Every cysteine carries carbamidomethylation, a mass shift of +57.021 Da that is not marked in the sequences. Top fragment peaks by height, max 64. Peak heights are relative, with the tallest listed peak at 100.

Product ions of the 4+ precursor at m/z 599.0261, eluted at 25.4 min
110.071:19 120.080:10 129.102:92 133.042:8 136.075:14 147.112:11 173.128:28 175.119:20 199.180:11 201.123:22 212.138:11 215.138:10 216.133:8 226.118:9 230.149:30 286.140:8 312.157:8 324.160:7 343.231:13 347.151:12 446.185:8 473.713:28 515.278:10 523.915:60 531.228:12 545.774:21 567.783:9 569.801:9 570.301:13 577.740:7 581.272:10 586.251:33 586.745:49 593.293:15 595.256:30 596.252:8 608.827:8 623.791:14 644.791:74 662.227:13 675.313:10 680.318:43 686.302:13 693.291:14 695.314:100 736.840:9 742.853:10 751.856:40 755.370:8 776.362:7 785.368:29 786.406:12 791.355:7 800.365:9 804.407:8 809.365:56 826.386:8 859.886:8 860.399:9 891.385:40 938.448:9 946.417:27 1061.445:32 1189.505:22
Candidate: TKIGDCTDLTVQDHESSTTER - 99%
Chemical formula: C95H157N29O41S
Calculated monoisotopic mass: 2392.0812 Da
Precursor error: -2.5 ppm
Observed mass: 2392.075 Da
Order taken from the database: T1-K2, G4-D5, S17-E20
Fragment ions: 110.07 [imm(H)], 133.04 [imm(C(cam))], 173.13 [int TV-28], 175.12 [y1], 201.12 [int TV], 212.14 [b2-18], 215.14 [int LT], 230.15 [b2], 286.14 [int IGD], 343.23 [b3], 473.71 [y8^2], 515.28 [b5], 531.23 [y9^2], 586.25 [y10-18^2], 586.75 [y10-17^2], 593.29 [y5], 595.26 [y10^2], 644.79 [y11^2], 675.31 [b6], 680.32 [y6], 686.30 [y12-18^2], 695.31 [y12^2], 742.85 [y13-18^2], 751.86 [y13^2], 776.36 [b7], 791.36 [y7-18], 800.37 [y14-18^2], 809.37 [y7], 859.89 [y15^2], 891.39 [b8], 946.42 [y8], 1061.45 [y9], 1189.51 [y10]

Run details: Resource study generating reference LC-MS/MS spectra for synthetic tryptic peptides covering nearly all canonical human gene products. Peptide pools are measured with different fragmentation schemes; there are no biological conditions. Sample details: run type: standard. The peptide ions were fragmented by HCD. Source: synthetic peptides.